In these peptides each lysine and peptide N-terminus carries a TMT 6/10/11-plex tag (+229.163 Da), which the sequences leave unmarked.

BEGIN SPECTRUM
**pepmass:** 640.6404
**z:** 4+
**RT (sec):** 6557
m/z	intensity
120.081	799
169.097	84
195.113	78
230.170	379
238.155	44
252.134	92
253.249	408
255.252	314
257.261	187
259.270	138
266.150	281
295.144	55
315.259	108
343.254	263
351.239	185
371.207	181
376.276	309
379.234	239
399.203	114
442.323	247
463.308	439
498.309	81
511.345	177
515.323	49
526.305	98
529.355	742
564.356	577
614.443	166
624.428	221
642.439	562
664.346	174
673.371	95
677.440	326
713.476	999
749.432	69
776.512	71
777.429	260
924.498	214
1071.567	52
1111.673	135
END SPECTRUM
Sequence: IVSIAPPGFPPAIFFVLTSK [0.99]
Molecular formula: C121[13C]8H201N23[15N]2O28 | Calculated mass: 2558.5282 Da | Matched intensity: 76% | Backbone bonds with an ion: 11 of 19 | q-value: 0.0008 | Source protein: Enoyl reductase (ER) domain-containing protein (KIW84_012628, A0A9D5BI80) | Taxon: Pisum sativum | Precursor neutral mass: 2558.532 Da | Residues the ladder does not order: P6-F9, P10-F15
Peak annotations: 120.081 Imm-F, 169.097 internal-AP, 195.113 internal-PP, 230.170 cleaved tag, 252.134 internal-PPG, 266.150 internal-APP, 295.144 internal-FF, 315.259 a1, 343.254 b1, 376.276 y1, 379.234 internal-IAPP, 399.203 internal-PPGF, 442.323 b2, 463.308 y2, 511.345 b3-H2O, 526.305 internal-PPAIF, 529.355 b3, 564.356 y3, 614.443 a4, 624.428 b4-H2O, 642.439 b4, 673.371 internal-PPAIFF, 677.440 y4, 713.476 b5, 776.512 y5, 1111.673 b9

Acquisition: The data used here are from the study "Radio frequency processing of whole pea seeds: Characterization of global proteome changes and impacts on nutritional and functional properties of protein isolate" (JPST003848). The sample was taken from Lathyrus oleraceus subsp. oleraceus. Yellow pea seeds were treated with radio frequency processing and the protein isolate was analysed by TMT-labelled global proteomics. Runs are fractions of two TMT plexes; the mixed conditions are labelled within each run. Experimental condition: material: seed protein isolate. Cleavage enzyme: trypsin. MS/MS acquired on Q Exactive.